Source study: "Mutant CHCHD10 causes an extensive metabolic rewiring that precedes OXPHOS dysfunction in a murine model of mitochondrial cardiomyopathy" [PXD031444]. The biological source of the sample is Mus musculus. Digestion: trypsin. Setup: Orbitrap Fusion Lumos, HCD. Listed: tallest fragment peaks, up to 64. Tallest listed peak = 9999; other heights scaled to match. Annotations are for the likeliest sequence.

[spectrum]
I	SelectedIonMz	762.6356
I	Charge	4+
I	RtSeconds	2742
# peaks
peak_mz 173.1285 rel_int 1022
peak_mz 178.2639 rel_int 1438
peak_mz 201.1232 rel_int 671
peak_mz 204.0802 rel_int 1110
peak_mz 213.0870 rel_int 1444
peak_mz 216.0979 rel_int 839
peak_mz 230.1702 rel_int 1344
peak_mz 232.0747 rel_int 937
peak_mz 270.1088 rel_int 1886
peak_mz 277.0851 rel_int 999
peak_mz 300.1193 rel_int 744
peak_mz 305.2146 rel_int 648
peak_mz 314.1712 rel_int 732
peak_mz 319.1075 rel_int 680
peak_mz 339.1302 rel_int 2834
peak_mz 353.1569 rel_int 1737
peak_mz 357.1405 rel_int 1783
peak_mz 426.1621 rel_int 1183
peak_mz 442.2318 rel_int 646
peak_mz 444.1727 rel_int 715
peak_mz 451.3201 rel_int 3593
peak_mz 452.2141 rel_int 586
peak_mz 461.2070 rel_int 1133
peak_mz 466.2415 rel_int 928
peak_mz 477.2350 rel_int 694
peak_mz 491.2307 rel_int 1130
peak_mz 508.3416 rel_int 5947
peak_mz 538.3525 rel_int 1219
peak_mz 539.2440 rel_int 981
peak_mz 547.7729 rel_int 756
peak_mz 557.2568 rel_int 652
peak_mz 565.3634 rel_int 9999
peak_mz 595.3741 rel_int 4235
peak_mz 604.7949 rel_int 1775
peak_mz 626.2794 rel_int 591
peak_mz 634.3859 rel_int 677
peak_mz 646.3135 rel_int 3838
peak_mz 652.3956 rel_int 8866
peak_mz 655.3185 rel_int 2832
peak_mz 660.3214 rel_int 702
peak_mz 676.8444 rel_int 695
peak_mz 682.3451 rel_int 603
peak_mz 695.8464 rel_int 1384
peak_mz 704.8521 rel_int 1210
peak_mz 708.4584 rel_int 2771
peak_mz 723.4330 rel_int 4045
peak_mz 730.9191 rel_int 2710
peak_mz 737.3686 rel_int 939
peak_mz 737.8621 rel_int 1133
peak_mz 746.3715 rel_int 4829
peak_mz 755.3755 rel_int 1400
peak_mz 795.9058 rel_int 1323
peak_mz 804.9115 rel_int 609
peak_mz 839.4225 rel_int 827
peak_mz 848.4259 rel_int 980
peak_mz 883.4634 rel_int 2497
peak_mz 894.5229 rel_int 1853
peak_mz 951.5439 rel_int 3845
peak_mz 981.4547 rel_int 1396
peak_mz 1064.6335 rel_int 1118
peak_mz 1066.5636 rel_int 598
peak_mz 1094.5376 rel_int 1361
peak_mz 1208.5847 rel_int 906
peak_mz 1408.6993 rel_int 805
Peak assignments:
451.3201 → y1+
508.3416 → y2+
565.3634 → y3+
652.3956 → y4+
723.4330 → y5+
883.4634 → y6+
442.2318 → y6++
676.8444 → y11++
737.3686 → y26++++
216.0979 → b2+
353.1569 → b3+
466.2415 → b4+
660.3214 → b6+
981.4547 → b9+
491.2307 → b9++
1094.5376 → b10+
547.7729 → b10++
1208.5847 → b11+
604.7949 → b11++
655.3185 → b12++
1408.6993 → b13+
704.8521 → b13++
755.3755 → b14++
804.9115 → b15++
848.4259 → b16++
634.3859 → y4-H2O+
646.3135 → b12-H2O++
695.8464 → b13-H2O++
746.3715 → b14-H2O++
795.9058 → b15-H2O++
839.4225 → b16-H2O++
173.1285 → internal-TV-CO
201.1232 → internal-TV
204.0802 → internal-C(+57.02)A-CO
213.0870 → internal-PD
232.0747 → internal-C(+57.02)A
270.1088 → internal-PDG
300.1193 → internal-SPD
319.1075 → internal-C(+57.02)AS
357.1405 → internal-SPDG
305.2146 → tag ion
Rank 1: TNHIGHTGYLNTVTVSPDGSLC(+57.02)ASGGK(+304.21)
Estimated confidence: 0.99
Formula: C123[13C]7H208N36[15N]2O44S
Intensity explained: 70%
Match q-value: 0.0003
Taxon: Mus musculus
Order taken from the database: G5-H6, T7-Y9, P17-L21